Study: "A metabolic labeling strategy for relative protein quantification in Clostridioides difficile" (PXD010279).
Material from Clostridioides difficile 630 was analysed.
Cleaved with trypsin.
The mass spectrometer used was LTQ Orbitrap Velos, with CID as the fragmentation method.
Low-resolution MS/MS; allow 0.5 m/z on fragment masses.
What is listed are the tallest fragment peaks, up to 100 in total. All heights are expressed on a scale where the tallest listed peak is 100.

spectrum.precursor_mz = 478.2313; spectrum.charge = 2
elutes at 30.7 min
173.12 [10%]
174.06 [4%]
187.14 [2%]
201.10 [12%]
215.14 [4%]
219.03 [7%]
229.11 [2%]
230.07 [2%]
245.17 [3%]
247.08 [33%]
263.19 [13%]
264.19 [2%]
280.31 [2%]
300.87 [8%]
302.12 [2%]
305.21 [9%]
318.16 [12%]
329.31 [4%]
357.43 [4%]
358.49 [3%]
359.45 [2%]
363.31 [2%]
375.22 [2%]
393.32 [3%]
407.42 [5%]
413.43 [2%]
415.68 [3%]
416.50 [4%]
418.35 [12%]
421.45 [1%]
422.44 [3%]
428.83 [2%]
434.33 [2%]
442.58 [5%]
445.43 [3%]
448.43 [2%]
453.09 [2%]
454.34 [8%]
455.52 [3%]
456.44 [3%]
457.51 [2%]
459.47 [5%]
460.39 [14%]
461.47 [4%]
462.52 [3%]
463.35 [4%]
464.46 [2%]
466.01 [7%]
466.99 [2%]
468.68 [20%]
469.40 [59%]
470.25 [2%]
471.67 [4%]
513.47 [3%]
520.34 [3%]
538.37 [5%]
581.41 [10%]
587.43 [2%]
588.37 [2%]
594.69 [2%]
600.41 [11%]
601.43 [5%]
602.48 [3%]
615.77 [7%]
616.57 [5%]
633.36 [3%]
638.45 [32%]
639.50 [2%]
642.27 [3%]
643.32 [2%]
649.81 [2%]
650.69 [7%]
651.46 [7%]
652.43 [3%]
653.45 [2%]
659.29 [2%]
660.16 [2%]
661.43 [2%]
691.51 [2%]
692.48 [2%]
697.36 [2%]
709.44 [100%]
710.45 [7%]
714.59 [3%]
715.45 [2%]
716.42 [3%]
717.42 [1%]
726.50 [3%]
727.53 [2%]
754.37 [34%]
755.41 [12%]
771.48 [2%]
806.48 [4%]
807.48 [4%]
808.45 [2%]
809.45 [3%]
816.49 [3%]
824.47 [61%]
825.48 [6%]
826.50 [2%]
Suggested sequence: MDAGYIGTK (prob. 0.99)
PTMs: none | Formula: C41H66N10O14S | Monoisotopic mass: 954.4481 Da | Bond coverage: 7 of 8 | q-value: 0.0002 | Residues whose order the peaks leave open: G7-T8
Ions assigned:
219.03 a2
247.08 b2
305.21 y3
318.16 b3
375.22 b4
418.35 y4
469.40 p-H2O++
538.37 b5
581.41 y5
633.36 b6-H2O
638.45 y6
639.50 y6 isotope
651.46 b6
652.43 b6 isotope
709.44 y7
710.45 y7 isotope
806.48 y8-H2O
809.45 b8
824.47 y8
825.48 y8 isotope